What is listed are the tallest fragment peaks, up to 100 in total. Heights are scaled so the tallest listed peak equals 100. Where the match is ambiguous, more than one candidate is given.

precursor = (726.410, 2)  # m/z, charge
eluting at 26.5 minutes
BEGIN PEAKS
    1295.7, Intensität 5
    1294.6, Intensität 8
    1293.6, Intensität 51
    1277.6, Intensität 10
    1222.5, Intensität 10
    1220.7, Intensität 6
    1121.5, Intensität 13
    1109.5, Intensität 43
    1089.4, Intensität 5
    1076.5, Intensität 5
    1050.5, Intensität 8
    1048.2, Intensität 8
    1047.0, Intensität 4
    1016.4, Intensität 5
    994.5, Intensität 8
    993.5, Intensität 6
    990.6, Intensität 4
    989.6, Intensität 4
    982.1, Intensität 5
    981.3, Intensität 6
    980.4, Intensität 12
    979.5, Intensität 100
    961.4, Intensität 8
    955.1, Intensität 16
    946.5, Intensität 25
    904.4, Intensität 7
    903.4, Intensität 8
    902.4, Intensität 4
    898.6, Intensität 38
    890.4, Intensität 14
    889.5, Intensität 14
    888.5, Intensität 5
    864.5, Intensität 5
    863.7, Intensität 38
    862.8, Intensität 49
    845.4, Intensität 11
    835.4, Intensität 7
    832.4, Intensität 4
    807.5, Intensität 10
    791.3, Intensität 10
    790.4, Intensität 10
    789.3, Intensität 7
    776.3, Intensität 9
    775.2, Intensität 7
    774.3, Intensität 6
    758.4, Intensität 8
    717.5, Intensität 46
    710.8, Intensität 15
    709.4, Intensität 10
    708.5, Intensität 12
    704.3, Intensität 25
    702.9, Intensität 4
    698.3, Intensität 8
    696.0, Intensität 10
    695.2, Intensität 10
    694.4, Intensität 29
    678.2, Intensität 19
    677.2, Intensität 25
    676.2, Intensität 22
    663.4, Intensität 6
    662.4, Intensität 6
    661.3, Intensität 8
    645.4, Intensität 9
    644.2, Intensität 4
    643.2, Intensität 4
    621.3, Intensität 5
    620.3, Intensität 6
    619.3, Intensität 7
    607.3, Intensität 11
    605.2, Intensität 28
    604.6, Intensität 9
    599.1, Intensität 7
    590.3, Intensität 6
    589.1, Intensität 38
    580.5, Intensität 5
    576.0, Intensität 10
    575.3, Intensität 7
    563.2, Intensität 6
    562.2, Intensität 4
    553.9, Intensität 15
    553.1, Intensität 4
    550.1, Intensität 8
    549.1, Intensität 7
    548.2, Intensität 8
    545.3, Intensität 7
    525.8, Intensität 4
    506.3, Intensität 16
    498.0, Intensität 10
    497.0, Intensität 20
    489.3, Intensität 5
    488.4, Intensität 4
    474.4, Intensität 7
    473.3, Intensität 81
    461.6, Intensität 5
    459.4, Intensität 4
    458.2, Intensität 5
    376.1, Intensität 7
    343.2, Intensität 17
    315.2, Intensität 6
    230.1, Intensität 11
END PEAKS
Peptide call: (tmt)-LYTSLGDAAVGR [0.99]
Modifications: a TMT 6/10/11-plex tag on the N-terminus
Monoisotopic mass: 1450.7983 Da
Bond coverage: 11 of 11
Protein match: Ribose-phosphate pyrophosphokinase (prs, P0A719)
Position in protein: 23-34
Protein's organism: Escherichia coli
Measured neutral mass: 1450.805 Da
Order not fixed by the main ion series: none
Peak labels: 315.2 a1; 343.2 b1; 473.3 y5; 474.4 y5 M+1; 488.4 b2-H2O; 506.3 b2; 607.3 b3; 645.4 y7; 694.4 b4; 717.5 parent-H2O²⁺; 758.4 y8; 807.5 b5; 845.4 y9; 864.5 b6; 946.5 y10; 979.5 b7; 980.4 b7 M+1; 1050.5 b8; 1109.5 y11; 1121.5 b9; 1220.7 b10; 1277.6 b11

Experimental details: The sample analysed here came from Escherichia coli. Proteolysis: trypsin. Run on Orbitrap Fusion, fragmented with CID. The fragment scans are low resolution (about ±0.5 m/z).